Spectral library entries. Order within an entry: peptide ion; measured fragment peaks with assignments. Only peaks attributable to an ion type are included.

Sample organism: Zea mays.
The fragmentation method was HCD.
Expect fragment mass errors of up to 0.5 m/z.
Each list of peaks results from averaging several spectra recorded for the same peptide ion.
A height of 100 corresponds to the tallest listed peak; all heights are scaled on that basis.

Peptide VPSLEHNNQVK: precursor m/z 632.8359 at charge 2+
246.21|27 <y(2)>
379.32|8 <b(4)-H2O>
602.41|48 <y(5)>
603.48|17 <y(5) M+1>
722.47|19 <y(6)-NH3>
739.46|100 <y(6)>
777.53|9 <b(7)>
868.51|71 <y(7)>
981.60|39 <y(8)>
1019.57|41 <b(9)>
1020.57|21 <b(9) M+1>
1051.57|14 <y(9)-NH3>
1068.61|98 <y(9)>
1069.63|42 <y(9) M+1>
1118.69|12 <b(10)>
1165.65|22 <y(10)>
1166.69|11 <y(10) M+1>
Confidence: very strong